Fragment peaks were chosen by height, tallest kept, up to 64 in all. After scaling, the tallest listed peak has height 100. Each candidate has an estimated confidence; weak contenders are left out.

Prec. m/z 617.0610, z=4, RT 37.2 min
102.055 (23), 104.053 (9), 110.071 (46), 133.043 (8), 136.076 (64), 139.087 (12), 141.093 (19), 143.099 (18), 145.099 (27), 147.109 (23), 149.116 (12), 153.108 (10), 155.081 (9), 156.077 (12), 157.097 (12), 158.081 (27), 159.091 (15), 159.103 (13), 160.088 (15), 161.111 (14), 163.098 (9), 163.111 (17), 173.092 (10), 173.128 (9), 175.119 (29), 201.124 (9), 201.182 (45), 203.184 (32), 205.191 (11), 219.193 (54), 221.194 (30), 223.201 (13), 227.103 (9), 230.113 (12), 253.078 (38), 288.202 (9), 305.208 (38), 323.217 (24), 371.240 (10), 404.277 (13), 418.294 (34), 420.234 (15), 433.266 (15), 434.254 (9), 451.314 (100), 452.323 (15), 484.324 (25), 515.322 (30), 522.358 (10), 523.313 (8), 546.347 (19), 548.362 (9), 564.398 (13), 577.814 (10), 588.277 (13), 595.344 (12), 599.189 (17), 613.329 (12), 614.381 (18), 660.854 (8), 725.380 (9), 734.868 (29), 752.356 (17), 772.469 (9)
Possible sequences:
* TQMNIVEAEEMC[+57.0215]PEK[+304.2054]PVR (fairly high)
Error: +3.3 ppm; Intensity explained: 13%; Observed mass: 2464.215 Da
Fragment ions:
  102.055 E immonium
  104.053 M immonium
  133.043 C(cam) immonium
  175.119 y1
  230.113 b2
  371.240 y3
  515.322 y6++
  588.277 b5
  595.344 y7++
  660.854 y8++
  725.380 y9++

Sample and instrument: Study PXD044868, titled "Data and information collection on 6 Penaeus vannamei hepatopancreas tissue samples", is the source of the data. The material is from Penaeus vannamei. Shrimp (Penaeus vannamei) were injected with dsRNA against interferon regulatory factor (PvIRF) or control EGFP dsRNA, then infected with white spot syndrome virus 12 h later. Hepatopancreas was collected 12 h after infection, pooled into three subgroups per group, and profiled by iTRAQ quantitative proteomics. The sample: material: hepatopancreas; treatment: white spot syndrome virus infection; time: 12 h post infection. Digested with trypsin. Source instrument: Q Exactive HF.